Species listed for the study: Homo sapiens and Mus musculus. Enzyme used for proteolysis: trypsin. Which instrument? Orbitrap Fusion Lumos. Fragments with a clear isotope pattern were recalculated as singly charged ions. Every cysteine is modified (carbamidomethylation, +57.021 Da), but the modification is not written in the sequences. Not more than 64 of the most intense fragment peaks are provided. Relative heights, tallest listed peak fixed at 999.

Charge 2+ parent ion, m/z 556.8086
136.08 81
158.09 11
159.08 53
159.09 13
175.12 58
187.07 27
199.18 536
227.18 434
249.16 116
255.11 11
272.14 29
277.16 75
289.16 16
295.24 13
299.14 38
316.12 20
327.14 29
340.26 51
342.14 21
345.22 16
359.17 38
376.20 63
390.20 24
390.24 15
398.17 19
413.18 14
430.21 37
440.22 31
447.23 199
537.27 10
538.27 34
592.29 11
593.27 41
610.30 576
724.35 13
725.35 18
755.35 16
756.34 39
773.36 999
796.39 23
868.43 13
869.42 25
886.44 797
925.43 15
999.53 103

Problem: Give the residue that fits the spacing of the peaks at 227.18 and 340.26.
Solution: The residue matching the gap of 113.08 is leucine or isoleucine (L/I), residue mass 113.08.

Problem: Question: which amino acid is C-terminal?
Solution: The residue is arginine (R).

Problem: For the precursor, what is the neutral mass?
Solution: 1111.603 Da = 2 × (m/z − 1.00728).

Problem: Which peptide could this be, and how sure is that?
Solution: LLIYYASNR
How sure: 99%

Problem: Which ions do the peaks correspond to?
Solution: 773.36 -> y6, 886.44 -> y7, 610.30 -> y5, 199.18 -> a2, 227.18 -> b2, 447.23 -> y4, 249.16 -> int(IY-28), 999.53 -> y8, 136.08 -> imm(Y), 277.16 -> int(IY), 376.20 -> y3, 175.12 -> y1, 159.08 -> int(AS), 340.26 -> b3, 593.27 -> y5-17, 756.34 -> y6-17, 299.14 -> int(YY-28), 359.17 -> y3-17, 430.21 -> y4-17, 440.22 -> int(IYY), 272.14 -> y2-17, 327.14 -> int(YY), 869.42 -> y7-17, 398.17 -> int(YYA), 755.35 -> y6-18, 289.16 -> y2, 390.24 -> int(LIY), 868.43 -> y7-18, 158.09 -> y1-17

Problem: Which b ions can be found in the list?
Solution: b2 and b3.

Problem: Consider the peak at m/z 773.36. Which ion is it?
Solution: The ion y6 gives the peak at m/z 773.36; it corresponds to the last 6 residues (YYASNR), charge 1+.

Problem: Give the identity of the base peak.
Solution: What appears at m/z 773.36 is y6, namely the last 6 residues (YYASNR), charge 1+.

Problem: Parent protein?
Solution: Immunoglobulin kappa variable 6-32 (Igkv6-32, A0A140T8N9, Mus musculus), residues 66 to 74 (other genes whose proteins hold it: 2).